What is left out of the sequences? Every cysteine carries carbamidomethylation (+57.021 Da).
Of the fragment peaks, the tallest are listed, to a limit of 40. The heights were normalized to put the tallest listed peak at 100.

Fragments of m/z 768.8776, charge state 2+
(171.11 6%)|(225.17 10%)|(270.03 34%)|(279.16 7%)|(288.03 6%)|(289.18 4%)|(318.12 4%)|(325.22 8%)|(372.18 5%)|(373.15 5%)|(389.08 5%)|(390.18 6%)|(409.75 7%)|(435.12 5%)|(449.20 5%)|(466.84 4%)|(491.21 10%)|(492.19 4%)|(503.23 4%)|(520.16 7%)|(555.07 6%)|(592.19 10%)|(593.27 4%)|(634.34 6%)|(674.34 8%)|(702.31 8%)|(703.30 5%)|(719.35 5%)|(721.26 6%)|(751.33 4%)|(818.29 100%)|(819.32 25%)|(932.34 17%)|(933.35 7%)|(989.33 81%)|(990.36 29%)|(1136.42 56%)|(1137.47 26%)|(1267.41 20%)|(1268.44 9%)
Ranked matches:
1. IGVMFGNPETTTGGR [very strong, 99%]
Modifications: none; Molecular formula: C65H105N19O22S; Monoisotopic mass: 1535.7402 Da; Protein: Protein RecA (recA, D6GS00); Species: Filifactor alocis; Measured neutral mass: 1535.741 Da; Order taken from the database: I1-G2, T12-R15
Peak labels:
- 171.11: b2
- 270.03: b3
- 372.18: y4-H2O
- 390.18: y4
- 409.75: y8²⁺
- 466.84: y9²⁺
- 491.21: y5
- 492.19: y5 M+1
- 520.16: a5
- 592.19: y6
- 593.27: y6 M+1
- 634.34: y12²⁺
- 702.31: b7-NH3
- 719.35: b7
- 721.26: y7
- 818.29: y8
- 819.32: y8 M+1
- 932.34: y9
- 933.35: y9 M+1
- 989.33: y10
- 990.36: y10 M+1
- 1136.42: y11
- 1137.47: y11 M+1
- 1267.41: y12
- 1268.44: y12 M+1

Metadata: Biological source: Filifactor alocis. The sample: material: cells; medium: fastidious anaerobe agar; time: 3 days; extract: tryptic digest (PreOmics iST). Protease: trypsin. These are HCD spectra acquired on Orbitrap Fusion. Expect fragment mass errors of up to 0.5 m/z.